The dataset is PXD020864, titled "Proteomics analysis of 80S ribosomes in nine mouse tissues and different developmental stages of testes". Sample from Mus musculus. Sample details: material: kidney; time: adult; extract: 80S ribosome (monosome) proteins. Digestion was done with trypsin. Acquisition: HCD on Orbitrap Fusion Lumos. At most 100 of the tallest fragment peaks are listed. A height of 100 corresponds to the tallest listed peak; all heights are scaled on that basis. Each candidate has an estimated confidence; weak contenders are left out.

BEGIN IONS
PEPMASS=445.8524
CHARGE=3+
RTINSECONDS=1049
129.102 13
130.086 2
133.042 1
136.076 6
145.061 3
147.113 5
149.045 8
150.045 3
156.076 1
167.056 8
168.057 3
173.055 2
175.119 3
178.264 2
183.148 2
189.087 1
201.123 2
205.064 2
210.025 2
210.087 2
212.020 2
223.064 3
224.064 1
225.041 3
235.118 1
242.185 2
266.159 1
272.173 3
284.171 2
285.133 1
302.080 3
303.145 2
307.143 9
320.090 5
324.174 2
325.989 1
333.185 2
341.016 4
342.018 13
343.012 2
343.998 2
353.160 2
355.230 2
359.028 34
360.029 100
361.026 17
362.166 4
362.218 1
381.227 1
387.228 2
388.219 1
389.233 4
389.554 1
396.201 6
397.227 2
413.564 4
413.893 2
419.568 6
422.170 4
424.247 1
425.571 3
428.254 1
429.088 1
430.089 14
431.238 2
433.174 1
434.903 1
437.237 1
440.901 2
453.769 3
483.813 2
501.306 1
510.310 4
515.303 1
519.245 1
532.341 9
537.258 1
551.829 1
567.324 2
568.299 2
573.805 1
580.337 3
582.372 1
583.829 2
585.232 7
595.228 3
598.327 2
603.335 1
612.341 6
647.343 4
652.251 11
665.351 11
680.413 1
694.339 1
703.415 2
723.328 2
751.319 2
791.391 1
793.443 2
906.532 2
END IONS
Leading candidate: YRC[Carbamidomethyl]DGVYDC[Carbamidomethyl]K, 90%
Mods: carbamidomethylation on C3 and carbamidomethylation on C9
Formula: C55H82N16O19S2
Monoisotopic mass: 1334.5384 Da
Error: -2.2 ppm
Share of listed intensity explained: 14%
Bond coverage: 6 of 9
Protein: Low-density lipoprotein receptor-related protein 2 (Lrp2, A2ARV4)
Position in protein: 1206-1215
Labelled peaks: 129.102 is y1-H2O+, 652.251 is b5+, 307.143 is y2+, 585.232 is y4+, 136.076 is imm. Y, 147.113 is y1+, 422.170 is y3+, 595.228 is b4+, 751.319 is b6+, 130.086 is y1-NH3+, 303.145 is b2-NH3+, 133.042 is imm. C(cam)